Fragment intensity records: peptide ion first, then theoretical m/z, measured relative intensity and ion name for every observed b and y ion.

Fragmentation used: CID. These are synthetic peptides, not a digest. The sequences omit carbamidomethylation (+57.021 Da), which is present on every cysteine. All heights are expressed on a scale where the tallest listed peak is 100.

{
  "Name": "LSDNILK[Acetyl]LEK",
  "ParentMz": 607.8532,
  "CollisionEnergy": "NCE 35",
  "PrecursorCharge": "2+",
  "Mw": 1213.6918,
  "productMz": [201.1234, 276.1554, 316.1503, 389.2395, 430.1932, 507.7951, 543.2773, 551.3112, 559.3450, 656.3614, 672.4291, 785.5131, 826.4669, 899.5560, 939.5510, 1014.5830, 1068.5935, 1101.6150],
  "i": [7, 8, 3, 33, 10, 8, 37, 6, 46, 13, 100, 14, 16, 15, 8, 44, 26, 13],
  "ann": ["b2", "y2", "b3", "y3", "b4", "y8++", "b5", "y9++", "y4", "b6", "y5", "y6", "b7", "y7", "b8", "y8", "b9", "y9"]
}

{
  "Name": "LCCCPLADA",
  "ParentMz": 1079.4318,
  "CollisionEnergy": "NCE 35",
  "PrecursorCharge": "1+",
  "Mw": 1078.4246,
  "productMz": [434.1526, 486.2558, 594.1833, 646.2865, 691.2360, 804.3201, 806.3171, 875.3572, 990.3842],
  "i": [2, 31, 18, 14, 7, 29, 16, 100, 74],
  "ann": ["b3", "y5", "b4", "y6", "b5", "b6", "y7", "b7", "b8"]
}

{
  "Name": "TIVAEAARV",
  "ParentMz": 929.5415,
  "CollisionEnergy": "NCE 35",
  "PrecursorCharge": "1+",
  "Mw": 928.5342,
  "productMz": [274.1874, 314.2074, 345.2245, 385.2445, 416.2616, 514.2871, 545.3042, 585.3243, 616.3413, 656.3614, 715.4097, 812.4625, 828.4938],
  "i": [2, 4, 4, 6, 48, 7, 4, 11, 6, 6, 11, 100, 6],
  "ann": ["y2", "b3", "y3", "b4", "y4", "b5", "y5", "b6", "y6", "b7", "y7", "b8", "y8"]
}

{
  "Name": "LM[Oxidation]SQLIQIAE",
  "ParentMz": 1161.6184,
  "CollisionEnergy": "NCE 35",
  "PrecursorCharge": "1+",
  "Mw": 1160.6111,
  "productMz": [460.2402, 476.2173, 573.3243, 589.3014, 686.4083, 702.3855, 814.4669, 830.4440, 901.4989, 943.5281, 1014.5652, 1048.5343],
  "i": [2, 6, 2, 13, 3, 24, 27, 29, 16, 100, 72, 1],
  "ann": ["y4", "b4", "y5", "b5", "y6", "b6", "y7", "b7", "y8", "b8", "b9", "y9"]
}

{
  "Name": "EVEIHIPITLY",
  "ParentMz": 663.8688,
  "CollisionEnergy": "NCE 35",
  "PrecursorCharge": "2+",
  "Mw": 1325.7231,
  "productMz": [229.1183, 295.1652, 358.1609, 396.2129, 466.2660, 509.2970, 516.7899, 573.3319, 606.3497, 608.3038, 719.4338, 721.3879, 818.4407, 856.4927, 931.5247, 969.5768, 1032.5724, 1098.6194, 1145.6565],
  "i": [2, 18, 2, 13, 1, 3, 28, 100, 25, 4, 3, 24, 2, 4, 31, 2, 29, 6, 13],
  "ann": ["b2", "y2", "b3", "y3", "b8++", "y4", "b9++", "b10++", "y5", "b5", "y6", "b6", "b7", "y7", "b8", "y8", "b9", "y9", "b10"]
}

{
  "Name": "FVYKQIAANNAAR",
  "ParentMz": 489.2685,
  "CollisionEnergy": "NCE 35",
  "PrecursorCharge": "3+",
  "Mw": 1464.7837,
  "productMz": [175.1190, 216.1217, 246.1561, 247.1441, 273.1432, 308.6617, 317.1932, 344.1803, 390.2262, 400.7223, 410.2074, 425.7447, 431.2361, 461.2633, 518.2847, 528.7991, 538.3024, 545.2791, 575.3062, 610.3307, 616.3162, 646.3433, 659.8649, 666.3610, 687.3533, 779.4450, 850.4822, 921.5193],
  "i": [2, 3, 4, 20, 5, 6, 9, 4, 8, 7, 3, 24, 15, 16, 7, 4, 2, 16, 9, 100, 25, 1, 5, 6, 6, 5, 6, 2],
  "ann": ["y1", "y4++", "y2", "b2", "y5++", "y6++", "y3", "y7++", "b6++", "y8++", "b3", "b7++", "y4", "b8++", "b9++", "y10++", "b4", "y5", "b10++", "y11++", "y6", "b12++", "y12++", "b5", "y7", "b6", "b7", "b8"]
}

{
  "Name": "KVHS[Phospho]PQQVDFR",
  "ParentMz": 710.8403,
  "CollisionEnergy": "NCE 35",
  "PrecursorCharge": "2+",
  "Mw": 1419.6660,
  "productMz": [322.1874, 365.2296, 437.2143, 528.7291, 532.2279, 536.2827, 597.2586, 623.7844, 629.2807, 646.7928, 664.3413, 757.3393, 792.3999, 885.3978, 889.4526, 984.4662, 1056.4510, 1099.4932, 1193.5099, 1246.5616],
  "i": [100, 10, 6, 1, 2, 7, 35, 3, 1, 12, 7, 4, 1, 3, 58, 7, 10, 58, 2, 3],
  "ann": ["y2", "b3", "y3", "y8++", "b4", "y4", "y9++", "b10++", "b5", "y10++", "y5", "b6", "y6", "b7", "y7", "b8", "y8", "b9", "y9", "b10"]
}

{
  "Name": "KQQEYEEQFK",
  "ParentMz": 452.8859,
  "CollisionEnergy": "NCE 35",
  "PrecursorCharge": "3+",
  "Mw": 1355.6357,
  "productMz": [147.1128, 257.1608, 276.1448, 294.1812, 339.1663, 340.6661, 385.2194, 403.6876, 422.2398, 468.2089, 486.7191, 514.2620, 532.2382, 551.2824, 605.7724, 614.7776, 677.3253, 680.3250, 806.3679, 843.3883],
  "i": [7, 17, 7, 16, 33, 16, 17, 71, 49, 15, 10, 89, 13, 98, 20, 1, 22, 100, 8, 9],
  "ann": ["y1", "b2", "y4++", "y2", "b5++", "y5++", "b3", "b6++", "y3", "b7++", "y7++", "b4", "b8++", "y4", "b9++", "y9++", "b5", "y5", "b6", "y6"]
}